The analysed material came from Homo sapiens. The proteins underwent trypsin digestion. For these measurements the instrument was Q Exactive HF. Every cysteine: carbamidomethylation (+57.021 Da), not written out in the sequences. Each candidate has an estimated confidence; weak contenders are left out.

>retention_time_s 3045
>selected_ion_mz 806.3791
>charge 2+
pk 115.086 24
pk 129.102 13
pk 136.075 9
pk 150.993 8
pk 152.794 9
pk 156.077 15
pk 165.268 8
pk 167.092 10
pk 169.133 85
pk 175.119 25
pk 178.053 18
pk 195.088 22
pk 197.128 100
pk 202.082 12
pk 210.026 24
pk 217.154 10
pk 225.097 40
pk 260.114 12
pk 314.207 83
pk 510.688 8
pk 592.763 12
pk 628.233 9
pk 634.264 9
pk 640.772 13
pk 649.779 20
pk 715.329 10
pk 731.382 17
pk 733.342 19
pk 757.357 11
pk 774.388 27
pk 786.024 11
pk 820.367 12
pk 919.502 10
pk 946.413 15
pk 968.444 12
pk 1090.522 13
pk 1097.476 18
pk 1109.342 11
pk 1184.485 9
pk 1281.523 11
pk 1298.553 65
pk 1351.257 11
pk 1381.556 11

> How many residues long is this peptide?
The peptide has 15 residues.

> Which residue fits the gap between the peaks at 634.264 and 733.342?
Gap 99.078: valine (V), residue mass 99.068.

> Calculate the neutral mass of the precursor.
Multiplying (m/z − 1.00728) by 2 gives a neutral mass of 1610.744 Da.

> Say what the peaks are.
136.08,immonium Y
167.09,internal-HG-CO
169.13,internal-PV-CO
195.09,internal-HG
197.13,internal-PV
202.08,internal-NS
217.15,y(2)
225.10,b(2)
314.21,y(3)
592.76,b(11)++
634.26,b(6)
640.77,b(12)-H2O++
649.78,b(12)++
715.33,b(7)-H2O
733.34,b(7)
774.39,y(7)-H2O
820.37,b(8)
1097.48,b(10)
1281.52,b(12)-NH3
1298.55,b(12)

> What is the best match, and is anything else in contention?
- HSQHGSVSYNSNPVV (confidence 99%)

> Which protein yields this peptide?
Filaggrin (FLG, P20930), residues 3993 to 4007.

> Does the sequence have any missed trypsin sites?
There are none.